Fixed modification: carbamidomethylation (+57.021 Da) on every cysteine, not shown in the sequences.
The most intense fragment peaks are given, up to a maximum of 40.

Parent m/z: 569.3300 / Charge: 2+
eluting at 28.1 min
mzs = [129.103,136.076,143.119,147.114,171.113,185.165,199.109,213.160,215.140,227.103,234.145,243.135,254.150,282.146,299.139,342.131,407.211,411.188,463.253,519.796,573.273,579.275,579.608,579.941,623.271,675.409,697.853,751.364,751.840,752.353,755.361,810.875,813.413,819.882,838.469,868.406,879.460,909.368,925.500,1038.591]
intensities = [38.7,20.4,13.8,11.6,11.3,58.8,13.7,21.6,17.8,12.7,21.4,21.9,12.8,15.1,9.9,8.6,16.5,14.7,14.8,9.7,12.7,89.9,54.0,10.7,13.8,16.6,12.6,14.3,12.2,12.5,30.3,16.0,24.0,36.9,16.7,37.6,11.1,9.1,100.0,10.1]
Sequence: VISYTEGLKK
Posterior probability: 99%
PTMs: none; Theoretical neutral mass: 1136.6441 Da; Precursor error: +1.2 ppm; Bond coverage: 5 of 9; From protein: Tetratricopeptide repeat protein 4 (TTC4, O95801); Position in protein: 99-108; Organism: Homo sapiens; Observed mass: 1136.645 Da
Fragment annotation: y1-H2O = 129.103; Y immonium = 136.076; y1 = 147.114; a2 = 185.165; b2 = 213.160; b4 = 463.253; y9++ = 519.796; y6 = 675.409; y7 = 838.469; y8 = 925.500; y9 = 1038.591

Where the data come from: Species: Homo sapiens. Dissociation method: HCD.